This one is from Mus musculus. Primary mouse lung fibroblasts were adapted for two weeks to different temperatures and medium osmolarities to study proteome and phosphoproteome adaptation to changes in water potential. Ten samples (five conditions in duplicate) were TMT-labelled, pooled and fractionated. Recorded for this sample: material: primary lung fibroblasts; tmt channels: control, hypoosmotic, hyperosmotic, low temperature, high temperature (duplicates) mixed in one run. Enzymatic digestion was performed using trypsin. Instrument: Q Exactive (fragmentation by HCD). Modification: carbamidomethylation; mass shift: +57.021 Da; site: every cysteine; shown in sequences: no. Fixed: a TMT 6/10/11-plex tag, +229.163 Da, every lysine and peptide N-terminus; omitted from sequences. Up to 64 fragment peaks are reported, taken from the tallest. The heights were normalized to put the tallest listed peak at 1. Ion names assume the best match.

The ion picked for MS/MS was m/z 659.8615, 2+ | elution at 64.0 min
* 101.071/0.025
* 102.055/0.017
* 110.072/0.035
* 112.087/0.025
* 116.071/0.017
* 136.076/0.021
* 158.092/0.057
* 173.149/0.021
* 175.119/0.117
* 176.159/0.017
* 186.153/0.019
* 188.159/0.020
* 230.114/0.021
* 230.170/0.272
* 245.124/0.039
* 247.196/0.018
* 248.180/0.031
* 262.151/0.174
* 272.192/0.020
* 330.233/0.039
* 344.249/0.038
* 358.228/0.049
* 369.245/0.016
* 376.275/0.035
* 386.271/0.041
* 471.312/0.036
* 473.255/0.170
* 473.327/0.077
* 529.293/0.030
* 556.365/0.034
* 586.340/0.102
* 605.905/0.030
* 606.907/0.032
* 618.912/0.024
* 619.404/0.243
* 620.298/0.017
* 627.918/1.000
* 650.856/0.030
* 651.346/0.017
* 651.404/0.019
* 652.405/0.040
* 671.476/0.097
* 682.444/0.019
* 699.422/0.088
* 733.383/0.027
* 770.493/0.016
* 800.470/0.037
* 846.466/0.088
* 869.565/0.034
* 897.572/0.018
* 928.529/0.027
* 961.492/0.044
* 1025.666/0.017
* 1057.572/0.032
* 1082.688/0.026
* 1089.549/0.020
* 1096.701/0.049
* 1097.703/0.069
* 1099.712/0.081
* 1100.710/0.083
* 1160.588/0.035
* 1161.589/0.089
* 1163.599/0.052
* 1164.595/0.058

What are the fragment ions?
175.12 y1; 262.15 y2; 620.30 y5; 733.38 y6; 846.47 y7; 961.49 y8; 358.23 b1; 473.26 b2; 586.34 b3; 699.42 b4; 800.47 b5; 928.53 b6; 1057.57 b7; 158.09 y1-NH3; 245.12 y2-NH3; 330.23 a1; 650.86 precursor-H2O++; 651.35 precursor-NH3++; 101.07 immonium Q; 102.06 immonium E; 112.09 immonium R-NH3; 230.17 intact tag

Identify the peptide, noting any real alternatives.
QDILTQESR
Conf.: 99%

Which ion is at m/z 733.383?
Ion y6 is the peak at m/z 733.383: the last 6 residues (LTQESR), charge 1+.

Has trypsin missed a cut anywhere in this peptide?
None.

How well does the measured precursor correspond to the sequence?
With a calculated m/z of 659.8618, the error comes to -0.5 ppm.